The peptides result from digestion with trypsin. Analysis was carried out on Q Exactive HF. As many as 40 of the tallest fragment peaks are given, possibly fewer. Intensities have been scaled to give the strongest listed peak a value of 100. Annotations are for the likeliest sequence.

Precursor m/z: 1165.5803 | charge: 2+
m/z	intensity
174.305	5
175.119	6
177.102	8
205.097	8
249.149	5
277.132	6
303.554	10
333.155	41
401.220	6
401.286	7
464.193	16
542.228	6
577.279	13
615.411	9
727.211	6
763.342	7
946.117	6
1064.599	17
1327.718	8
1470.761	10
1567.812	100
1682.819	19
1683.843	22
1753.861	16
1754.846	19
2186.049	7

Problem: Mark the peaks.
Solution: [(175.119, "y1"), (401.286, "y3"), (615.411, "y5"), (1064.599, "y9"), (1470.761, "y13"), (1567.812, "y14"), (1682.819, "y15"), (1753.861, "y16"), (205.097, "b2"), (333.155, "b3"), (464.193, "b4"), (577.279, "b5"), (763.342, "b7"), (177.102, "a2")]

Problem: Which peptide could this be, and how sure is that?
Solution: GFQMLADPGSFDSNTFTLLLR
Match confidence: near certain
Close rivals: -